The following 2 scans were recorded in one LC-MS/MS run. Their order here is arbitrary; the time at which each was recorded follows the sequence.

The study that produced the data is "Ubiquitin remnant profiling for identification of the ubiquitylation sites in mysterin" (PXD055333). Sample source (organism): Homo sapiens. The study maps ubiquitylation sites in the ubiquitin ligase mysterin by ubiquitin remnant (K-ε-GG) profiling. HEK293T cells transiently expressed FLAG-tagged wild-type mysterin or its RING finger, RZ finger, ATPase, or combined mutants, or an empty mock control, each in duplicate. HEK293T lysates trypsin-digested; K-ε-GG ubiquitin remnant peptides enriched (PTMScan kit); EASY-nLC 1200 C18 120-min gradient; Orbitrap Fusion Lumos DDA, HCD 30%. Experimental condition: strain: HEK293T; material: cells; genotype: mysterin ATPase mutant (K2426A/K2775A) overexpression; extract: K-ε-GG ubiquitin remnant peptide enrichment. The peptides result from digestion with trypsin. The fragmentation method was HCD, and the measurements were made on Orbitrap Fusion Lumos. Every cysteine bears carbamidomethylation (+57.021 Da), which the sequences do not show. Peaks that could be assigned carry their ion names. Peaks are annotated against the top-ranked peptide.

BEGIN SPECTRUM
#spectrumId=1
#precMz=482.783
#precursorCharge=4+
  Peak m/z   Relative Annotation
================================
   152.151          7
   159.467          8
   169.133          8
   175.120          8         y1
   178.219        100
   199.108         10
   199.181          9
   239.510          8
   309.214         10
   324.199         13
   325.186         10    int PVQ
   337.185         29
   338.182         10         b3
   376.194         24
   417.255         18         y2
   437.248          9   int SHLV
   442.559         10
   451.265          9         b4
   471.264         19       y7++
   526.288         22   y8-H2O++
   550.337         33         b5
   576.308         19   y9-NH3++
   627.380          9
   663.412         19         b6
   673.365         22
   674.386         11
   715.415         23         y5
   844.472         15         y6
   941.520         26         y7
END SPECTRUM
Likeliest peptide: ISHLVLPVQPENALK(+114.04)R
Certainty: very strong, 99%
Lower-ranked matches: none
RT: 63.9 min

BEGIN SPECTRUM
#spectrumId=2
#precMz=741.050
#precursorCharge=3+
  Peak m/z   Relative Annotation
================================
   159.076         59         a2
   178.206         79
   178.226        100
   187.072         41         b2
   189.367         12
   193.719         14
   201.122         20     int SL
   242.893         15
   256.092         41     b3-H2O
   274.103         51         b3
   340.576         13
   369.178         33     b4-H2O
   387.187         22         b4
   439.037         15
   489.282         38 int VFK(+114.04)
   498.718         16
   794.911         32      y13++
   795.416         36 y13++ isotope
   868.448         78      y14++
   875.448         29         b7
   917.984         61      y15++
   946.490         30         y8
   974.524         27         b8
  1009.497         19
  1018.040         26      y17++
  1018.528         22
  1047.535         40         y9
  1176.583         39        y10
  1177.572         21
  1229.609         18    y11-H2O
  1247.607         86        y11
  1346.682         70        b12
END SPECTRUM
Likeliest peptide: DASLVFK(+114.04)VAETANEEEVKK
Certainty: very strong, 99%
Lower-ranked matches: none
RT: 70.6 min